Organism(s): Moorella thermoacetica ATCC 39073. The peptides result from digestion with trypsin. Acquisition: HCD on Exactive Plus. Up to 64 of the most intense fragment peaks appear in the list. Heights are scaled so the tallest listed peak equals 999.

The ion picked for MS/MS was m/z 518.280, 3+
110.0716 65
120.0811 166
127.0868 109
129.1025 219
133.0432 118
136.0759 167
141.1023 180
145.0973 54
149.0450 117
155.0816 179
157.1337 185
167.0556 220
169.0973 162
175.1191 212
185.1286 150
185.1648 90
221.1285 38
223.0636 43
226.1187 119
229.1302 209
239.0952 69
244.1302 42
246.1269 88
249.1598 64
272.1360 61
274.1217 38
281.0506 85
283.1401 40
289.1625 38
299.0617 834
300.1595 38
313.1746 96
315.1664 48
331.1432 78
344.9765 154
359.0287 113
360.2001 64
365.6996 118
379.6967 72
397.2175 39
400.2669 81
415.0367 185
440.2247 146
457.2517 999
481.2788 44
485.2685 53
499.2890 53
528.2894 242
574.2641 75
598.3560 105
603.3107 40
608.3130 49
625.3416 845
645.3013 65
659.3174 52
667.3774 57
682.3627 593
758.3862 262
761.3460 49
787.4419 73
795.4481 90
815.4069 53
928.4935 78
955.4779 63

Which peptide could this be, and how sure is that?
{"LADKAVC[+57.0215]IGPAPANR": "very high, 99%"}

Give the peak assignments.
{"127.09": "internal GP-CO", "133.04": "immonium C(cam)", "141.10": "internal PA-CO", "155.08": "internal GP", "157.13": "a2", "169.10": "internal PA", "175.12": "y1", "185.13": "b2", "226.12": "internal GPA", "229.13": "y4^2", "244.13": "internal DK", "246.13": "internal C[+57.0215]I-CO", "272.14": "y2-NH3", "274.12": "internal C[+57.0215]I", "283.14": "internal PAN", "289.16": "y2", "300.16": "b3", "313.17": "y6^2", "315.17": "internal ADK", "331.14": "internal AVC[+57.0215]", "360.20": "y3", "379.70": "b7^2", "440.22": "y4-NH3", "457.25": "y4", "481.28": "b5-H2O", "499.29": "b5", "528.29": "y5", "598.36": "b6", "608.31": "y6-NH3", "625.34": "y6", "682.36": "y7", "758.39": "b7", "795.45": "y8", "928.49": "b9", "955.48": "y9"}

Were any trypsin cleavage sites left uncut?
1 skipped, after K4.

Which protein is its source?
Biotin carboxylase (Moth_1524, Q2RIA6), residues 44 to 58; the same sequence is also encoded elsewhere (other genes: 2).

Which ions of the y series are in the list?
y1, y2, y3, y4, y5, y6, y7, y8 and y9.